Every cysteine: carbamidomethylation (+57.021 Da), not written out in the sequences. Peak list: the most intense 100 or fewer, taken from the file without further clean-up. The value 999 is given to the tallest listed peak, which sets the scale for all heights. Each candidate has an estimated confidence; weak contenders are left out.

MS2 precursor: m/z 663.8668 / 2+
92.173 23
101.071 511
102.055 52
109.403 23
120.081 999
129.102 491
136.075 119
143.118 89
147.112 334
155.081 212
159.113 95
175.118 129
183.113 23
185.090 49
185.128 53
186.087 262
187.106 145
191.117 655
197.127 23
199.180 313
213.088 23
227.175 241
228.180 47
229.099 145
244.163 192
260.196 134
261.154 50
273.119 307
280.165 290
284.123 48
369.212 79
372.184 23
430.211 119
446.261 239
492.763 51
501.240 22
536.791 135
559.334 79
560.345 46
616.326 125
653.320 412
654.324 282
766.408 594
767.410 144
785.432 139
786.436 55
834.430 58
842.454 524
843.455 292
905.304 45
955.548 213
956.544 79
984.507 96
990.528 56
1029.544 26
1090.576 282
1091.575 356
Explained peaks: 147.112 (y1), 260.196 (y2), 446.261 (y4), 559.334 (y5), 785.432 (y7), 842.454 (y8), 955.548 (y9), 187.106 (b2), 372.184 (b4), 129.102 (y1-H2O), 159.113 (a2), 101.071 (imm. Q), 102.055 (imm. E), 786.436 (y7 isotope), 843.455 (y8 isotope), 956.544 (y9 isotope)
Best match: VSGQLGPEIGELK
Confidence: high, 99%
PTMs: none | Theoretical neutral mass: 1325.7191 Da | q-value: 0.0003 | Neutral mass: 1325.719 Da | Order not shown by the fragments: V1-S2, G3-Q4, P7-E8, G10-E11

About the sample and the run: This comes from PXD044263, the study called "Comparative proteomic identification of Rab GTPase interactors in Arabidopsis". Taxonomy: Arabidopsis thaliana. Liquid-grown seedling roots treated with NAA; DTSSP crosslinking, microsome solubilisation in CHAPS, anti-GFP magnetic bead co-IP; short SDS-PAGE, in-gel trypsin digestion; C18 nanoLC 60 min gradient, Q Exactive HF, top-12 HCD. Experimental condition: strain: Col-0; material: roots; treatment: naphthyl acetic acid; dose: 5 µM; time: 3 days after treatment (17 days growth); medium: 0.3x Murashige and Skoog, 1% sucrose, liquid; extract: anti-GFP co-immunoprecipitation of crosslinked microsomes. Proteins were proteolysed with trypsin.